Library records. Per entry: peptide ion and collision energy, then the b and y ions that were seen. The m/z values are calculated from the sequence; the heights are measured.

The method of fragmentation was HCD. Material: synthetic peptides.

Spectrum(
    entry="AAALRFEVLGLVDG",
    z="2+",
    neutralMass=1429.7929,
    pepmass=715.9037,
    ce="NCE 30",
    msms={1028.589: (100, "b10"), 1141.673: (83, "b11"), 971.567: (50, "b9"), 858.483: (35, "b8"), 514.798: (32, "b10++"), 290.135: (24, "y3"), 759.415: (21, "b7"), 191.066: (15, "y2"), 1240.741: (8, "b12"), 460.240: (7, "y5"), 483.304: (5, "b5"), 486.287: (5, "b9++"), 214.119: (4, "b3"), 403.219: (4, "y4"), 429.745: (4, "b8++"), 571.340: (4, "b11++"), 573.324: (4, "y6"), 143.081: (3, "b2")}
)

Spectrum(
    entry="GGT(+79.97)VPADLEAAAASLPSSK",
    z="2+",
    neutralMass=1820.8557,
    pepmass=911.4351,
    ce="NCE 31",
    msms={1427.738: (100, "y15"), 418.230: (86, "y4"), 714.372: (64, "y15++"), 902.494: (46, "y10"), 1031.537: (40, "y11"), 760.420: (36, "y8"), 689.383: (30, "y7"), 831.457: (29, "y9"), 296.064: (26, "b3"), 618.346: (21, "y6"), 1259.648: (20, "y13"), 1144.621: (19, "y12"), 1330.685: (14, "y14"), 531.314: (13, "y5"), 234.145: (7, "y2"), 147.113: (5, "y1"), 321.177: (4, "y3"), 763.907: (3, "y16++"), 115.050: (2, "b2"), 395.133: (2, "b4")}
)

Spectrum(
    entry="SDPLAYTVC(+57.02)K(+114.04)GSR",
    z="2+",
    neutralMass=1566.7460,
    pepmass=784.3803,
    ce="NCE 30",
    msms={1084.520: (100, "y8"), 683.351: (79, "y11++"), 921.457: (79, "y7"), 1155.557: (73, "y9"), 484.240: (39, "b5"), 721.341: (29, "y5"), 820.409: (29, "y6"), 300.119: (23, "b3"), 413.203: (18, "b4"), 647.304: (13, "b6"), 1268.642: (10, "y10"), 319.172: (9, "y3"), 561.310: (8, "y4"), 578.282: (5, "y9++"), 748.351: (5, "b7"), 1365.694: (4, "y11"), 175.119: (3, "y1"), 203.066: (3, "b2"), 262.151: (3, "y2"), 542.764: (3, "y8++"), 740.864: (2, "y12++")}
)

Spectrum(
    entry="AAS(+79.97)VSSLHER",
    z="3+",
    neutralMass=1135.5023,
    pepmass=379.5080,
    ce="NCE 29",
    msms={728.369: (100, "y6"), 441.220: (66, "y3"), 364.688: (54, "y6++"), 641.337: (48, "y5"), 554.305: (30, "y4"), 175.119: (26, "y1"), 304.162: (25, "y2"), 143.081: (19, "b2"), 221.114: (18, "y3++"), 321.172: (14, "y5++"), 277.656: (8, "y4++"), 414.222: (4, "y7++"), 827.437: (4, "y7"), 310.080: (2, "b3")}
)

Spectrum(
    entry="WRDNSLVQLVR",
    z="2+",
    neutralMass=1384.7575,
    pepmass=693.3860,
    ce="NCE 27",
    msms={175.119: (100, "y1"), 1043.584: (57, "y9"), 1211.653: (45, "b10"), 458.215: (37, "b3"), 343.188: (36, "b2"), 928.557: (34, "y8"), 999.501: (23, "b8"), 500.254: (21, "b8++"), 556.796: (20, "b9++"), 871.442: (19, "b7"), 1112.585: (17, "b9"), 515.330: (13, "y4"), 772.374: (12, "b6"), 814.515: (10, "y7"), 387.271: (9, "y3"), 727.482: (9, "y6"), 274.187: (7, "y2"), 606.330: (7, "b10++"), 572.258: (6, "b4"), 600.346: (6, "y10++"), 436.225: (5, "b7++"), 659.290: (5, "b5")}
)